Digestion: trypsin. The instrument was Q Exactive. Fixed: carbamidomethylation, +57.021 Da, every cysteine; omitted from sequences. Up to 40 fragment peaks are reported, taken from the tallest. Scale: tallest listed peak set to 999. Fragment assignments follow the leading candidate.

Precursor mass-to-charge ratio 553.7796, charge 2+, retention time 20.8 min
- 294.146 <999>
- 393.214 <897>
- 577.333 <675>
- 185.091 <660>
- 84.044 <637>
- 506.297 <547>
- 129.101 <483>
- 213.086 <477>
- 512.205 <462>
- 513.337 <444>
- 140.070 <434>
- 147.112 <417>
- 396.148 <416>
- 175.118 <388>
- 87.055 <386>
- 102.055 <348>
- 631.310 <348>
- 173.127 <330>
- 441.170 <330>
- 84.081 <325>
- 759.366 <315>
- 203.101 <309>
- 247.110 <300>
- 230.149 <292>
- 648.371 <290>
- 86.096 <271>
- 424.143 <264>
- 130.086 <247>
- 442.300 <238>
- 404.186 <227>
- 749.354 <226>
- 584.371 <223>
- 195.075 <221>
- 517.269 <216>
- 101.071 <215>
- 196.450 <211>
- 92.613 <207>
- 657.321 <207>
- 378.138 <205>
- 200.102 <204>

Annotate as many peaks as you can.
immonium E-H2O at 84.044 | immonium K-NH3 at 84.081 | immonium L/I at 86.096 | immonium N at 87.055 | a_1+ at 102.055 | y_1-H2O+ at 129.101 | y_1-NH3+ at 130.086 | y_1+ at 147.112 | a_2+ at 203.101 | b_2-H2O+ at 213.086 | y_2-CH4SO+ at 230.149 | internal-VM[Oxidation] at 247.110 | y_2+ at 294.146 | y_3+ at 393.214 | b_4-H2O+ at 441.170 | y_4-CH4SO+ at 442.300 | y_4+ at 506.297 | b_5-H2O+ at 512.205 | y_5-CH4SO+ at 513.337 | y_5+ at 577.333 | y_6-CH4SO+ at 584.371 | y_6+ at 648.371

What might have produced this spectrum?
{"ETNNAAIVM[Oxidation]K": "99%"}
Looks chimeric with: VTM[Oxidation]QNLNDR (2+, m/z 553.77): y_1+ at 175.118 | y_3+ at 404.186 | y_4+ at 517.269 | y_5+ at 631.310 | y_6+ at 759.366